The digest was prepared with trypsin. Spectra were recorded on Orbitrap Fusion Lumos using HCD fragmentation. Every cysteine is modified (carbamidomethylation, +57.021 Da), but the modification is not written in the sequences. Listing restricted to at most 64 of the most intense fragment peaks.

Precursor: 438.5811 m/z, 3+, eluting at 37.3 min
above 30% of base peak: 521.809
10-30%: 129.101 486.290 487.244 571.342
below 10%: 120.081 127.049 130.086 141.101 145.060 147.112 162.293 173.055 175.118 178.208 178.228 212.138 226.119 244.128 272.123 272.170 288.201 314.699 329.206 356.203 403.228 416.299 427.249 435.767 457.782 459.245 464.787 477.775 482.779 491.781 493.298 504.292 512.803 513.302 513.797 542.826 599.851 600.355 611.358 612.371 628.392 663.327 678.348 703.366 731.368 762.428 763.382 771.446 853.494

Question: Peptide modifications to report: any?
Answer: Yes, modified as follows: a diglycine remnant of ubiquitin on K6.

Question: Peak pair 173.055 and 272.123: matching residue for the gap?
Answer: Gap: 99.068 | Match: valine (V) | Residue mass: 99.068

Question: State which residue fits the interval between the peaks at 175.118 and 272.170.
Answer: It works out to 97.052, which fits proline (P) (residue mass 97.053).

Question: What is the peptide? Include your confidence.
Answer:
  DGVATK[GG]SIRPR - 99%

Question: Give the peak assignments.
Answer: 145.060 [a2], 173.055 [b2], 175.118 [y1], 244.128 [a3], 272.123 [b3], 272.170 [y2], 314.699 [y5 2+], 427.249 [y6-NH3 2+], 435.767 [y6 2+], 477.775 [y7-NH3 2+], 486.290 [y7 2+], 512.803 [y8-H2O 2+], 513.302 [y8-NH3 2+], 521.809 [y8 2+], 571.342 [y9 2+], 599.851 [y10 2+], 600.355 [y10 2+ isotope], 611.358 [y5-NH3], 628.392 [y5], 853.494 [y6-NH3]